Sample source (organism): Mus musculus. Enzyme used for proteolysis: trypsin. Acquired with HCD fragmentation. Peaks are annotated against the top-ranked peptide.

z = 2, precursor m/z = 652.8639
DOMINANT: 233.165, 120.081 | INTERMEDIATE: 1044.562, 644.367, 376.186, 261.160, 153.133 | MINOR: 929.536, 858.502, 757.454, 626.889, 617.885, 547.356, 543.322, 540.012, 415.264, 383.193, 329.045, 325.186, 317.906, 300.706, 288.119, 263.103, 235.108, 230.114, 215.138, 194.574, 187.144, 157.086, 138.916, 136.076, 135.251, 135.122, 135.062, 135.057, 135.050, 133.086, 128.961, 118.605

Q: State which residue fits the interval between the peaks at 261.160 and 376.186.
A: The gap comes to 115.026. The residue that fits is aspartate (D), residue mass 115.027.

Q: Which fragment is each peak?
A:
| m/z | ion |
|---|---|
| 120.081 | F immonium |
| 135.122 | y1-H2O |
| 136.076 | Y immonium |
| 153.133 | y1 |
| 187.144 | internal TL-CO |
| 215.138 | internal TL |
| 230.114 | internal TQ |
| 233.165 | a2 |
| 235.108 | internal FD-CO |
| 261.160 | b2 |
| 263.103 | internal FD |
| 288.119 | internal DAT |
| 376.186 | b3 |
| 415.264 | y3 |
| 543.322 | y4 |
| 644.367 | y5 |
| 757.454 | y6 |
| 858.502 | y7 |
| 929.536 | y8 |
| 1044.562 | y9 |

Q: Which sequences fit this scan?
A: LFDATLTQYVK(+6), 99%

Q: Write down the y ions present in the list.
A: y1, y3, y4, y5, y6, y7, y8 and y9.

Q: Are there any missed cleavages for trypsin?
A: No missed cleavages.

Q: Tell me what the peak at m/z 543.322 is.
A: Assignment for m/z 543.322: y4, i.e. the last 4 residues (QYVK), charge 1+.